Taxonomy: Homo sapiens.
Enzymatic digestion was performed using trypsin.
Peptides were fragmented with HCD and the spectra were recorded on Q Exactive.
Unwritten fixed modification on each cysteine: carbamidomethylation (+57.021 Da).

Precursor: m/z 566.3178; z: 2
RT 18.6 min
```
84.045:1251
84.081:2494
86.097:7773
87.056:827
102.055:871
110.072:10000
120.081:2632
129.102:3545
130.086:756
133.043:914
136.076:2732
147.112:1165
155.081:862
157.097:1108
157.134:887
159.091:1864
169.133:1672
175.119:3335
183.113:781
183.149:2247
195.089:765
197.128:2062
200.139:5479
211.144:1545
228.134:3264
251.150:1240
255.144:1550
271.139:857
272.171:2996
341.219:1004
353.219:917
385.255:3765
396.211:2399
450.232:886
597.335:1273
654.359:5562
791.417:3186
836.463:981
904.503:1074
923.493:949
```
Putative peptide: NLLHGPDLPR
Certainty: firm
Precursor error: +1.2 ppm; Backbone bonds with an ion: 7 of 9; Observed mass: 1130.621 Da; Termini: one end was not made by the enzyme; Residues the ladder does not order: N1-L2, P6-D7
Assigned peaks: 175.119 (y1), 272.171 (y2), 385.255 (y3), 597.335 (y5), 654.359 (y6), 791.417 (y7), 396.211 (y7^2+), 904.503 (y8), 228.134 (b2), 341.219 (b3), 255.144 (y2-NH3), 87.056 (a1), 200.139 (a2), 155.081 (internal GP), 183.149 (internal LP-CO), 195.089 (internal HG), 211.144 (internal LP), 251.150 (internal LH), 86.097 (imm. L/I), 110.072 (imm. H)